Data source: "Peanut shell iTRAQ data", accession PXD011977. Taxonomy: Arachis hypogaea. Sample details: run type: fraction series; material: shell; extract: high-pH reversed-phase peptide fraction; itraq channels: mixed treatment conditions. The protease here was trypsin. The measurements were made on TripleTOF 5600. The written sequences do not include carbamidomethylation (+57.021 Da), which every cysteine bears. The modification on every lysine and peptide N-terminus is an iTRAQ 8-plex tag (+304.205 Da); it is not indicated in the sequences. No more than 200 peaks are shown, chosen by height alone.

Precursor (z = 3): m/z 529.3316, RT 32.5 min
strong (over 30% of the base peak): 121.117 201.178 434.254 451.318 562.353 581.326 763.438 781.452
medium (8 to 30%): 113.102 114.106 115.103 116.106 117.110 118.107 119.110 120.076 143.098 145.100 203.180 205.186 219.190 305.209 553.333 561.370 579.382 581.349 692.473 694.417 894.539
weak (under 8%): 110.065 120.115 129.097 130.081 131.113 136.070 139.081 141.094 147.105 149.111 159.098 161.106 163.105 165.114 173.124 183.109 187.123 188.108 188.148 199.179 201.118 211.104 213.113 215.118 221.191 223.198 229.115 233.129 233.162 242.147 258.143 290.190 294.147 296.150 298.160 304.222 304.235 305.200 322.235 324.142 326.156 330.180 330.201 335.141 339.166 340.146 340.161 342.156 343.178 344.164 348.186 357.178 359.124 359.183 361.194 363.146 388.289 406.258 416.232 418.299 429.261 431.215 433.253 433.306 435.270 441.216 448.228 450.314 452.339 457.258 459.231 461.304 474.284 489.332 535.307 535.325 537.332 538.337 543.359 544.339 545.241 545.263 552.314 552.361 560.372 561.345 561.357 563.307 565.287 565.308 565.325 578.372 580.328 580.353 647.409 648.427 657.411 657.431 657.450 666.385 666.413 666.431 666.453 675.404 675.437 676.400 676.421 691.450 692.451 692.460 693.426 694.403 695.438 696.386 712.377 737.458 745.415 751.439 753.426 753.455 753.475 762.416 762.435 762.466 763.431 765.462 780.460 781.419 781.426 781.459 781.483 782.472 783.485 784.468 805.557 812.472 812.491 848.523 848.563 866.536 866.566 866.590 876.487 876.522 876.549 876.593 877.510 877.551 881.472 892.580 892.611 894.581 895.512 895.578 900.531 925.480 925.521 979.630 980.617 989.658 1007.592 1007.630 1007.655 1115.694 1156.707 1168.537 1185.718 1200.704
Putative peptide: EFLSIIQK (0.99)
PTMs: only the fixed ones
Calculated mass: 1584.9701 Da
Mass error: +1.8 ppm
Cleavages seen: 7 of 7
Source protein: Phosphoserine aminotransferase (Ahy_Scaffold1g107191, A0A444WUY4)
Protein positions: 107-114
Protein's organism: Arachis hypogaea
Observed mass: 1584.973 Da
Stretches of unproven order: none
What each peak is:
- y1 +K, 451.32
- y2 +Q, 579.38
- y2++, 290.19
- y3 +I, 692.45
- y4 +I, 805.56
- y5 +S, 892.58
- b1 +E, 434.25
- b2 +F, 581.33
- b3 +L, 694.42
- b4 +S, 781.45
- b5 +I, 894.54
- b6 +I, 1007.63
- y1-H2O, 433.31
- y2-H2O, 561.37
- y2-NH3, 562.35
- y3-NH3, 675.44
- b2-H2O, 563.31
- b4-H2O, 763.43
- b5-H2O, 876.52
- a1, 406.26
- a2, 553.33
- a3, 666.41
- a5, 866.54
- tag reporter, 113.10
- tag reporter, 114.11
- tag reporter, 115.10
- tag reporter, 116.11
- tag reporter, 117.11
- tag reporter, 118.11
- tag reporter, 119.11
- tag reporter, 120.12
- tag reporter, 121.12